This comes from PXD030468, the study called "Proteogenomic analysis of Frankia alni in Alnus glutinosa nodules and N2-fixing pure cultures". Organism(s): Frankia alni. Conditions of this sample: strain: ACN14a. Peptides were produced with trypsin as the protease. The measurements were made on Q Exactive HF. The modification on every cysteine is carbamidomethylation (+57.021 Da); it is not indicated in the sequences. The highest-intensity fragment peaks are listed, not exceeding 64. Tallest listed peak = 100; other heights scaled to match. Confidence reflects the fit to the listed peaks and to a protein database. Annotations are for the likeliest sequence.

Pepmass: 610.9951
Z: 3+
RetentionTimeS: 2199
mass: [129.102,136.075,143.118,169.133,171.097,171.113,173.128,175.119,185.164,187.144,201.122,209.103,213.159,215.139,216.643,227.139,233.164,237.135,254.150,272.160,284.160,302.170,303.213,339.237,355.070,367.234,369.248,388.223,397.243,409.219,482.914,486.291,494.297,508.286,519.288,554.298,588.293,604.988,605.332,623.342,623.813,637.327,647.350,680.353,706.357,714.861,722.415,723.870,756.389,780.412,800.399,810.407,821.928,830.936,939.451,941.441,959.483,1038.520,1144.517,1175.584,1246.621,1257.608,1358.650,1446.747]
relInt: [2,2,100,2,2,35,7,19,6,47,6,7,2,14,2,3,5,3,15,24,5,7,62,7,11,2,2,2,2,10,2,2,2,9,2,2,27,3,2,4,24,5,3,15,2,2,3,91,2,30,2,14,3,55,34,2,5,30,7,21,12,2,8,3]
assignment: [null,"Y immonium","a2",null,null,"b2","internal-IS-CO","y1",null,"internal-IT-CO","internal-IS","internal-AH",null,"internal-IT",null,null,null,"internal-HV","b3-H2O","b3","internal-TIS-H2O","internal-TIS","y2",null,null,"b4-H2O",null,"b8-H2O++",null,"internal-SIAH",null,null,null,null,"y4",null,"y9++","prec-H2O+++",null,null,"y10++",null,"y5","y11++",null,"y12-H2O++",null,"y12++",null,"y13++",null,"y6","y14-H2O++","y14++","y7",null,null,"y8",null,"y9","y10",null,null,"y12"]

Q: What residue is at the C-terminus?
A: Arginine (R).

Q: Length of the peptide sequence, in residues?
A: Residues: 16.

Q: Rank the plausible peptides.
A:
  GITISIAHVEYQTDKR - 99%

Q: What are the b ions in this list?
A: b2 and b3.